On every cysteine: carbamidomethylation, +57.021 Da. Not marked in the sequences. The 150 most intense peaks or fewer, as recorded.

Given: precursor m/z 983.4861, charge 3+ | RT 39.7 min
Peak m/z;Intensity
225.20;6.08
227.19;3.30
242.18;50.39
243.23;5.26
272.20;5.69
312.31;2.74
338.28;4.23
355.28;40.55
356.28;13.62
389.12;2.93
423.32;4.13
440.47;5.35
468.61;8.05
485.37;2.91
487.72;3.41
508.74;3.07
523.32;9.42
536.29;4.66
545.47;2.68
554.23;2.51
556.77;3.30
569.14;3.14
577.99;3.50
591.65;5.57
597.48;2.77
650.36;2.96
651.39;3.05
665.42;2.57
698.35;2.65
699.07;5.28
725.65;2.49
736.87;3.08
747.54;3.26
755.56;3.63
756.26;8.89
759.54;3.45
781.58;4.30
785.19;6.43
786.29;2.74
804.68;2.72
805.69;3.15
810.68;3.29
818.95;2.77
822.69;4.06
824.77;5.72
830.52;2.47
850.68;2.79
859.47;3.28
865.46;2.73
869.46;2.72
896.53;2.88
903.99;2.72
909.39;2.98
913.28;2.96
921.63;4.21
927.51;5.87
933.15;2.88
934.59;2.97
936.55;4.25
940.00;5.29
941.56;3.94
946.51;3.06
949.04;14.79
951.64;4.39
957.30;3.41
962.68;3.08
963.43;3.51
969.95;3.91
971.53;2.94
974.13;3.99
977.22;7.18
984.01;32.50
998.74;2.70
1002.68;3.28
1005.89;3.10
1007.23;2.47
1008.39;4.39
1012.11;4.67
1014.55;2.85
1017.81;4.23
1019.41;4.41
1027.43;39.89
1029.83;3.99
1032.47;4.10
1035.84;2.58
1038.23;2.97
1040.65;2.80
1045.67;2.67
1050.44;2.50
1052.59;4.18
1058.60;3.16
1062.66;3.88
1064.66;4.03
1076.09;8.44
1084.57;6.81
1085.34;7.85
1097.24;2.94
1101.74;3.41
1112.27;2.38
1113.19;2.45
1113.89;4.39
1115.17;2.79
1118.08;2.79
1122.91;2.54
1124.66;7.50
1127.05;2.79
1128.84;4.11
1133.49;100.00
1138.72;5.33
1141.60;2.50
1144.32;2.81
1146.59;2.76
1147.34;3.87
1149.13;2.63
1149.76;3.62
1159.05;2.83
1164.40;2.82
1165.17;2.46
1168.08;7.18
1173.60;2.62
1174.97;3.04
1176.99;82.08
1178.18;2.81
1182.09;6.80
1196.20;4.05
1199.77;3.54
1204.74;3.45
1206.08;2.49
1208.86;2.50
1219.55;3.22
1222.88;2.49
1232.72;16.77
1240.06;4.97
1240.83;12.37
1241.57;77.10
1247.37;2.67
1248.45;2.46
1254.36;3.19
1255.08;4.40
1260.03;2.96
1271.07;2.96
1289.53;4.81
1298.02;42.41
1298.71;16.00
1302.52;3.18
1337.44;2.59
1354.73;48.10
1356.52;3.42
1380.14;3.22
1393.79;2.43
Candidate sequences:
* LQLIESPDGVCELVVDSATRQDAGGYR [0.90]
Molecular formula: C124H202N36O45S
Calculated monoisotopic mass: 2947.4345 Da
Backbone bonds with an ion: 9 of 26
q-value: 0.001
Protein's organism: Caenorhabditis elegans
Measured neutral mass: 2947.436 Da
Peaks accounted for: 242.18 -> b2 | 355.28 -> b3 | 356.28 -> b3 isotope | 468.61 -> b4 | 523.32 -> y5 | 597.48 -> b5 | 781.58 -> b7 | 896.53 -> b8 | 949.04 -> y17^2 | 1027.43 -> y19^2 | 1052.59 -> b10 | 1133.49 -> y21^2 | 1176.99 -> y22^2 | 1298.02 -> y24^2

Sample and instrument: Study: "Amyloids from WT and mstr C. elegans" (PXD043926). The sample derives from Caenorhabditis elegans. Sample conditions: strain: N2; genotype: wild type; material: whole worms; time: young adult; extract: amyloid enrichment (water-recovered, NaCl-precipitated insoluble fraction). Proteins were digested with trypsin. Run on Orbitrap Fusion Lumos, fragmented with HCD. MS2 resolution: low (0.5 m/z tolerance).